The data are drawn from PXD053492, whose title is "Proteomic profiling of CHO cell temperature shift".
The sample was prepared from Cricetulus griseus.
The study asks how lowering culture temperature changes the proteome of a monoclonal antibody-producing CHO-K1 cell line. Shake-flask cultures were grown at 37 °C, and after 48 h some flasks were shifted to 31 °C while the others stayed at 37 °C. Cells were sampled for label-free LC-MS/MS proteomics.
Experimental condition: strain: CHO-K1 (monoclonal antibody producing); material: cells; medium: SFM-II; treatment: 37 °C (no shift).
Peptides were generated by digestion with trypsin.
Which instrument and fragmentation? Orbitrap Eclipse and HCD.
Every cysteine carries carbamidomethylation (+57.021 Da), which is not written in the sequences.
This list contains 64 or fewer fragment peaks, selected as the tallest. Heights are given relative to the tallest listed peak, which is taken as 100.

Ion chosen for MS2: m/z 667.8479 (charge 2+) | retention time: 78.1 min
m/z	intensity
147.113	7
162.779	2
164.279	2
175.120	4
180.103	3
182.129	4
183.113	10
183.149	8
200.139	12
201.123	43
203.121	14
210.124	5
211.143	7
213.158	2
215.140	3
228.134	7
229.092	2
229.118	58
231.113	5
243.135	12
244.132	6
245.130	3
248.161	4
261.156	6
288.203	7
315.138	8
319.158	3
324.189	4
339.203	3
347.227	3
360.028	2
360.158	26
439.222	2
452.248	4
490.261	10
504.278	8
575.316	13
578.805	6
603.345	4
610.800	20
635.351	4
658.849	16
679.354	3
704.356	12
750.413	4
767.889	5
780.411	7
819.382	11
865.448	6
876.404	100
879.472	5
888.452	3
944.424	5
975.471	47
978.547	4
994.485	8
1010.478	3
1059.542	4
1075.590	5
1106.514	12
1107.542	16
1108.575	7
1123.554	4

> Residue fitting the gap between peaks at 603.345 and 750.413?
Between the peaks lies a gap of 147.068, matching phenylalanine (F), for which the residue mass is 147.068.

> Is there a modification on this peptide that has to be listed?
None.

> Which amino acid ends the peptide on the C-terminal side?
K (lysine).

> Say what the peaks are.
147.11 (y1 +K), 261.16 (y2 +N), 490.26 (y4 +TQ), 603.35 (y5 +I), 750.41 (y6 +F), 865.45 (y7 +D), 994.49 (y8 +E), 228.13 (b2 +QV), 244.13 (y2-NH3), 210.12 (b2-H2O), 324.19 (b3-NH3), 452.25 (b4-H2O), 200.14 (a2), 658.85 (prec-H2O^2)

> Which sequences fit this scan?
QVIEDFITQNK
Chance of being right: 99%
Likely also present: DLMVGDEASELR (2+), giving 175.12 (y1), 229.12 (b2), 288.20 (y2), 360.16 (b3), 504.28 (y4), 575.32 (y5), 704.36 (y6), 819.38 (y7), 876.40 (y8), 975.47 (y9), 1106.51 (y10)